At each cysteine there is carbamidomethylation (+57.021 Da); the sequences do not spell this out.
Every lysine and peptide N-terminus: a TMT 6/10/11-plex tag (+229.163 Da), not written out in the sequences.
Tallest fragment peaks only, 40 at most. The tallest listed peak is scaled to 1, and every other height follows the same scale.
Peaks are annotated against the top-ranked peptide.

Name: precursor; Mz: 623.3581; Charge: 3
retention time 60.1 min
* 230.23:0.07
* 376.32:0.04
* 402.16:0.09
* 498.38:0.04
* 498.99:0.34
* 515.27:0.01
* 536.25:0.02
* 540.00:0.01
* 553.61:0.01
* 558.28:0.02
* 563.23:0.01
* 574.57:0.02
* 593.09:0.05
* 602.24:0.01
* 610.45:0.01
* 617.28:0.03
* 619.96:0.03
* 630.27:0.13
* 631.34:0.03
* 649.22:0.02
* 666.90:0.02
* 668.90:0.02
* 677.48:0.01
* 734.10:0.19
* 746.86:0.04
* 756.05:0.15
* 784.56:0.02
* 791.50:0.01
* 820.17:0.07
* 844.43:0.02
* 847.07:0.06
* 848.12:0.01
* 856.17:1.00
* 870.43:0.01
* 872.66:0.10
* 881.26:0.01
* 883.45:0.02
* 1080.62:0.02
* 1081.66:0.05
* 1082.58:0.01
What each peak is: none
Proposed peptides: unassigned

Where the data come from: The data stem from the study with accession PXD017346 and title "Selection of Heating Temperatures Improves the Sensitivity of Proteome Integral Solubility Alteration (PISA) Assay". The origin of the sample is Homo sapiens. Sample details: material: cell line lysate. The sample was digested using trypsin. The spectra come from Orbitrap Fusion, and fragmentation was by CID. Expect fragment mass errors of up to 0.5 m/z.